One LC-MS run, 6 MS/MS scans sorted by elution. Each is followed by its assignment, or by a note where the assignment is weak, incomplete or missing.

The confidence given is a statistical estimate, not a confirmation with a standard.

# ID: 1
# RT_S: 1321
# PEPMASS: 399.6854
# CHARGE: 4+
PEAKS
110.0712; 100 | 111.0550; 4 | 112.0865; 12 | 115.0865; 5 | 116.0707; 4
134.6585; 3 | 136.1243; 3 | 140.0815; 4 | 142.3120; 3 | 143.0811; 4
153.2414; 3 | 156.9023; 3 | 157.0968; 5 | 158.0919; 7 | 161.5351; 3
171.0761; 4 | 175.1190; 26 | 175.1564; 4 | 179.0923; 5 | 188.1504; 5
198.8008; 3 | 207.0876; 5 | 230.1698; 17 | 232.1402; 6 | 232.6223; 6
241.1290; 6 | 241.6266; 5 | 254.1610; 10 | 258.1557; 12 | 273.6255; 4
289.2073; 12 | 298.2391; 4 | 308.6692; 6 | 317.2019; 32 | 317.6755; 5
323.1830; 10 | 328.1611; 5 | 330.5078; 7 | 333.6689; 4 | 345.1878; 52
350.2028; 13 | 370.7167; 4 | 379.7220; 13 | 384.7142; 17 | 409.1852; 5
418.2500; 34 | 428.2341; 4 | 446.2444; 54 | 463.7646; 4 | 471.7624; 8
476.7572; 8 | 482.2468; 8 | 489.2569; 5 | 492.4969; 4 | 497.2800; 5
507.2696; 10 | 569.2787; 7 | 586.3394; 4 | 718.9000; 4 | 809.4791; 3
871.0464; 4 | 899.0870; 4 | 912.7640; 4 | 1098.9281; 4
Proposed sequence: [+229.1629]-SEPRS[+79.9663]PSHSM[+15.9949]R - 0.85; else [+229.1629]-SEPRSPS[+79.9663]HSM[+15.9949]R - 0.10
Explained intensity: 68%; Measured neutral mass: 1594.712 Da
Ions assigned, assuming the first:
110.0712 immonium H
112.0865 immonium R-NH3
158.0919 y1-NH3
175.1190 y1
230.1698 intact tag
241.6266 y4-CH4SO²⁺
254.1610 int PR
258.1557 y2-CH4SO
273.6255 y4²⁺
289.2073 a1
317.2019 b1
345.1878 y3-CH4SO
350.2028 b4²⁺
384.7142 b5-H3PO4²⁺
409.1852 y3
418.2500 a2
428.2341 b2-H2O
446.2444 b2
476.7572 b7-H3PO4²⁺
482.2468 y4-CH4SO
569.2787 y5-CH4SO

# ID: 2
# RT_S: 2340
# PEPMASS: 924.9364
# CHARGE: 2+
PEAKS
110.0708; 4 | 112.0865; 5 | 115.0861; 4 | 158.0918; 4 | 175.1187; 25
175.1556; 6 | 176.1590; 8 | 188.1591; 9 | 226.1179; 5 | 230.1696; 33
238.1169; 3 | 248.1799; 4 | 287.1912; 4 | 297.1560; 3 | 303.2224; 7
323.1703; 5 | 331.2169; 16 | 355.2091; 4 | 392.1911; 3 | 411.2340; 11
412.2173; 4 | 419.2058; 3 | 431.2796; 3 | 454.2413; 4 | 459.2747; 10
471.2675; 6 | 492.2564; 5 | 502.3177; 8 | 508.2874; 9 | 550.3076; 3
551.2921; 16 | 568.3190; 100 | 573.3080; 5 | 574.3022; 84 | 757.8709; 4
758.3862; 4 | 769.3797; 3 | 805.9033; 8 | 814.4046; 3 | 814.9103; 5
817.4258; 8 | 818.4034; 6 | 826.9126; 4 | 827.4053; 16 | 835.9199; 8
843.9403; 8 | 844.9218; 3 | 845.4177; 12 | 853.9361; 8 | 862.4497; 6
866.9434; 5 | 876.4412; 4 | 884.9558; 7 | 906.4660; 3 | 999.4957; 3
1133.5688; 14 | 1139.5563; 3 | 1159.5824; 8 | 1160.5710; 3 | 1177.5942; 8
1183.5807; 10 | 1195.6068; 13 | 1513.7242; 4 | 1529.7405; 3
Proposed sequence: [+229.1629]-TQDPSSPGTT[+79.9663]PPQAR - 0.90; else [+229.1629]-TQDPSSPGT[+79.9663]TPPQAR - 0.10
Explained intensity: 63%; Measured neutral mass: 1847.858 Da
Ions assigned, assuming the first:
112.0865 immonium R-NH3
158.0918 y1-NH3
175.1187 y1
226.1179 int PQ
230.1696 intact tag
297.1560 int PQA
303.2224 a1
323.1703 int PPQ
331.2169 b1
431.2796 a2
454.2413 y4-NH3
459.2747 b2
471.2675 y4
551.2921 y5-NH3
568.3190 y5
574.3022 b3
758.3862 b5
817.4258 a6
827.4053 b6-H2O
845.4177 b6
999.4957 b8
1177.5942 y12-H3PO4
1183.5807 b10-H3PO4

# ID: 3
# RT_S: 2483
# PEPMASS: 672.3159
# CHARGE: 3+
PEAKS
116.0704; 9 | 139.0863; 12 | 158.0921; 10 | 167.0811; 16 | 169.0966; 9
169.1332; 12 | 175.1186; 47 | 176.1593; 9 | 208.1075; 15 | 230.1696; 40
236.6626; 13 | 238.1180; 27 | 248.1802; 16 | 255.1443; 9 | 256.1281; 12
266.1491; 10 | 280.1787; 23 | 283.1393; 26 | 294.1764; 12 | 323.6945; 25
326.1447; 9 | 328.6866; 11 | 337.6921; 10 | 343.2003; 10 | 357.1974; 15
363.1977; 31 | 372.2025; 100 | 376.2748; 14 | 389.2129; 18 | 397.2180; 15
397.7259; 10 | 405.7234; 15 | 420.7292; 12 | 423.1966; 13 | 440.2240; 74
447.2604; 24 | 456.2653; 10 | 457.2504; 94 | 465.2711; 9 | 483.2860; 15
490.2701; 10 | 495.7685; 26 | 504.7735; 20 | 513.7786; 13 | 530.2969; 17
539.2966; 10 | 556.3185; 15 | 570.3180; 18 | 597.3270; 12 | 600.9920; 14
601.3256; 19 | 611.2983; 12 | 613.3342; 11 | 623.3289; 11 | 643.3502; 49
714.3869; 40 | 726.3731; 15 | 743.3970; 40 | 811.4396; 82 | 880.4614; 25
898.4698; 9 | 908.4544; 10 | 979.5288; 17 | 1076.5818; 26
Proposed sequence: [+229.1629]-RNSSS[+79.9663]PVS[+79.9663]PASVPGQR - 0.80; else [+229.1629]-RNSS[+79.9663]SPVS[+79.9663]PASVPGQR - 0.20
Measured neutral mass: 2013.926 Da
Ions assigned, assuming the first:
158.0921 y1-NH3
169.0966 int PA
175.1186 y1
230.1696 intact tag
238.1180 int PAS-H2O
256.1281 int PAS
283.1393 int PGQ
294.1764 b3²⁺
328.6866 b4-H2O²⁺
337.6921 b4²⁺
372.2025 b5-H3PO4²⁺
397.2180 y8-H2O²⁺
420.7292 b6-H3PO4²⁺
440.2240 y4-NH3
457.2504 y4
483.2860 b2-NH3
490.2701 y10-H3PO4²⁺
539.2966 y5-NH3
556.3185 y5
570.3180 b3-NH3
643.3502 y6
714.3869 y7
743.3970 b5-H3PO4
811.4396 y8
880.4614 y9-H3PO4
979.5288 y10-H3PO4
1076.5818 y11-H3PO4

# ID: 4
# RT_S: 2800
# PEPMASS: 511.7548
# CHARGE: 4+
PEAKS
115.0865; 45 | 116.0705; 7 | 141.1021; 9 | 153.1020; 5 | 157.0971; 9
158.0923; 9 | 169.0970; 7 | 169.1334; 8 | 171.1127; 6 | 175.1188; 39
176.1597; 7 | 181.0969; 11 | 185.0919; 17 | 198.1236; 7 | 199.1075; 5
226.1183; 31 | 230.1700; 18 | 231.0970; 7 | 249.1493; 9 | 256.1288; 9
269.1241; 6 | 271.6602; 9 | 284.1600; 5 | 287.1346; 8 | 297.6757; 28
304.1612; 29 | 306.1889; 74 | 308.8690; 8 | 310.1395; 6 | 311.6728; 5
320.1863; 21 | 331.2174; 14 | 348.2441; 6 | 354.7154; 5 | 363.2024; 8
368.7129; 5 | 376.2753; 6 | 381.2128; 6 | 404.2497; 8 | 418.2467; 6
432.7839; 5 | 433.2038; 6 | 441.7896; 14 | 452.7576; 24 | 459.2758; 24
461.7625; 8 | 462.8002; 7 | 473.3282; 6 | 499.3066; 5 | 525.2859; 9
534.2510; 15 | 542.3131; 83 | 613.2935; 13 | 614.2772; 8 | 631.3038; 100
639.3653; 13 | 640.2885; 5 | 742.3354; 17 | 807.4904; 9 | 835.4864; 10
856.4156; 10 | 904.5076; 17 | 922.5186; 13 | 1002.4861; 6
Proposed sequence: [+229.1629]-TQT[+79.9663]PPVSPAPQPTEER - 0.99
Explained intensity: 60%; Measured neutral mass: 2042.990 Da
Ions assigned:
141.1021 int PA-CO
157.0971 int SP-CO
158.0923 y1-NH3
169.0970 int PA
171.1127 int PT-CO
175.1188 y1
181.0969 int PT-H2O
185.0919 int SP
198.1236 int PQ-CO
199.1075 int PT
226.1183 int PQ
230.1700 intact tag
231.0970 int TE
256.1288 int SPA
284.1600 int PVS
287.1346 y2-NH3
304.1612 y2
331.2174 b1
381.2128 int PPVS
433.2038 y3
459.2758 b2
534.2510 y4
542.3131 b3-H3PO4
613.2935 y5-H2O
614.2772 y5-NH3
631.3038 y5
639.3653 b4-H3PO4
640.2885 b3
742.3354 y6-NH3
835.4864 b6-H3PO4
856.4156 y7
922.5186 b7-H3PO4
1002.4861 b7-H2O

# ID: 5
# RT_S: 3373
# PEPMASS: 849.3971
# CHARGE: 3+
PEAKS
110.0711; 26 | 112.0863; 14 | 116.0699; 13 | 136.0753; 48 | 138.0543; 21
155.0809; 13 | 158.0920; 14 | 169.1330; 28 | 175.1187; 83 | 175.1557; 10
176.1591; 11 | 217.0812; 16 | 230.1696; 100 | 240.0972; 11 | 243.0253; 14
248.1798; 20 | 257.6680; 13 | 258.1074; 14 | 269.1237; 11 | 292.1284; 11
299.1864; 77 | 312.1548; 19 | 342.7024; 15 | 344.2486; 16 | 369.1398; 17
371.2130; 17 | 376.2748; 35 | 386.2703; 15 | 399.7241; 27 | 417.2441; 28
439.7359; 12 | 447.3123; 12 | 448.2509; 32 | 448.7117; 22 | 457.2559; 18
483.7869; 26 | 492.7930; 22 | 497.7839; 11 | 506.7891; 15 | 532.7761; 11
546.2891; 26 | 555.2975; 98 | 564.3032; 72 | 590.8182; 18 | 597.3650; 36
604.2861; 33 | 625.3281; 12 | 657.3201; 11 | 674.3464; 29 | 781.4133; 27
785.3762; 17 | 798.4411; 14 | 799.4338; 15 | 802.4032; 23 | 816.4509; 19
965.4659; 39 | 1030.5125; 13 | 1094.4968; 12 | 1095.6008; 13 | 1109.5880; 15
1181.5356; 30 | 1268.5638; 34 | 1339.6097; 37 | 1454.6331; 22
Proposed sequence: [+229.1629]-RQT[+79.9663]SGGPVDASSEYQQELER - 0.95
Explained intensity: 67%; Measured neutral mass: 2545.169 Da
Ions assigned:
112.0863 immonium R-NH3
136.0753 immonium Y
155.0809 int GP
158.0920 y1-NH3
175.1187 y1
217.0812 int SE
230.1696 intact tag
240.0972 int QE-H2O
257.6680 b2²⁺
258.1074 int QE
292.1284 int YQ
299.1864 b3-H3PO4²⁺
312.1548 int PVD
342.7024 b4-H3PO4²⁺
371.2130 b5-H3PO4²⁺
386.2703 b1
399.7241 b6-H3PO4²⁺
417.2441 y3
448.2509 b7-H3PO4²⁺
448.7117 b6²⁺
497.7839 b8-H3PO4²⁺
546.2891 y4
555.2975 b9-H3PO4²⁺
590.8182 b10-H3PO4²⁺
597.3650 b3-H3PO4
604.2861 b9²⁺
657.3201 y5-NH3
674.3464 y5
785.3762 y6-NH3
798.4411 b6-H3PO4
802.4032 y6
965.4659 y7
1109.5880 b9-H3PO4
1181.5356 y9
1268.5638 y10
1339.6097 y11
1454.6331 y12

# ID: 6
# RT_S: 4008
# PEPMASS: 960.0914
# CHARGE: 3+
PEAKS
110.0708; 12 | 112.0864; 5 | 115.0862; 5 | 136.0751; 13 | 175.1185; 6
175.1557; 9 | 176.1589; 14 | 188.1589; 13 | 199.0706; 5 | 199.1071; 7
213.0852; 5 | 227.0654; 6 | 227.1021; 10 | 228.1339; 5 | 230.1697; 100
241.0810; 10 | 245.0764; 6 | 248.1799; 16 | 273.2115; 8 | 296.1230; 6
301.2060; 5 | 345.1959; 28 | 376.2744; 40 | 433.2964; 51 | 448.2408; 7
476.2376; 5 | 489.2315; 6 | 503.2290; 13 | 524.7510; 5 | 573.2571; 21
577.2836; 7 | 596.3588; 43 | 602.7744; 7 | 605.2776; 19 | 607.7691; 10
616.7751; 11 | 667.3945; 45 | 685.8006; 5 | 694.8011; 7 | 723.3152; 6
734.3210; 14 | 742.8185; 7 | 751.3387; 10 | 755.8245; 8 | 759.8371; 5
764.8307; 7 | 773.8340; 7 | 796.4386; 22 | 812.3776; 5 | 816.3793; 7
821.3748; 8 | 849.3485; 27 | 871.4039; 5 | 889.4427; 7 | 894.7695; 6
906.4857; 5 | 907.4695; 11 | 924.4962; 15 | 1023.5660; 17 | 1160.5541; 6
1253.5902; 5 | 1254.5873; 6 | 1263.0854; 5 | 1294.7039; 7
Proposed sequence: [+229.1629]-DMEEDRAS[+79.9663]SSS[+79.9663]GTIVQEAYGK[+229.1629] - 0.40; else [+229.1629]-DMEEDRAS[+79.9663]SS[+79.9663]SGTIVQEAYGK[+229.1629] - 0.30; else [+229.1629]-DMEEDRAS[+79.9663]SSSGT[+79.9663]IVQEAYGK[+229.1629] - 0.10; else [+229.1629]-DMEEDRAS[+79.9663]S[+79.9663]SSGTIVQEAYGK[+229.1629] - 0.05
Measured neutral mass: 2877.252 Da
Ions assigned, assuming the first:
112.0864 immonium R-NH3
136.0751 immonium Y
227.0654 int ED-H2O
228.1339 int VQ
230.1697 intact tag
245.0764 int ED
345.1959 b1
376.2744 y1
433.2964 y2
448.2408 a2
476.2376 b2
503.2290 b6²⁺
573.2571 b8-H3PO4²⁺
577.2836 a3
596.3588 y3
605.2776 b3
616.7751 b9-H3PO4²⁺
667.3945 y4
734.3210 b4
796.4386 y5
849.3485 b5
906.4857 y6-H2O
907.4695 y6-NH3
924.4962 y6
1023.5660 y7

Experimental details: Species sampled: Homo sapiens. Sample details: strain: KKU-213; material: biliary tract cancer cells; extract: IMAC phosphopeptide enrichment. Proteins were cut into peptides with trypsin. The instrument used was Q Exactive.